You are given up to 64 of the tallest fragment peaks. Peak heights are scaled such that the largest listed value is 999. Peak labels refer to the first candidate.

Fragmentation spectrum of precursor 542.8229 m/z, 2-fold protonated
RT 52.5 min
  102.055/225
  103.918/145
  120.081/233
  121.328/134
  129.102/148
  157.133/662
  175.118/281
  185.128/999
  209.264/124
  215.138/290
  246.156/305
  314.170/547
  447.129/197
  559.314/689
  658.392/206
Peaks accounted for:
immonium E 102.055
a(2) 157.133
y(1) 175.118
b(2) 185.128
y(2) 246.156
b(3) 314.170
y(5) 559.314
y(6) 658.392
Best hit: LAELVALEAR
Posterior probability: 0.99
Mass error: +2.2 ppm | Intensity explained: 76% | From protein: Acetylgalactosaminyl-O-glycosyl-glycoprotein beta-1,3-N-acetylglucosaminyltransferase (B3GNT6, Q6ZMB0) | Taxon: Homo sapiens | Observed mass: 1083.631 Da | Stretches of unproven order: L1-A2, A6-E8

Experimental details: Organism of origin: Homo sapiens. TCA/acetone precipitation, RapiGest, reduction/alkylation, trypsin digestion, C18 stage-tip desalting; nanoLC (C18, 90 min gradient) on Q Exactive, data-dependent HCD, label-free. Experimental condition: material: well-differentiated pediatric bronchial epithelial cell culture secretome; time: 96 hours post-infection. Cleavage enzyme: trypsin. MS2 spectra: HCD, acquired on Q Exactive.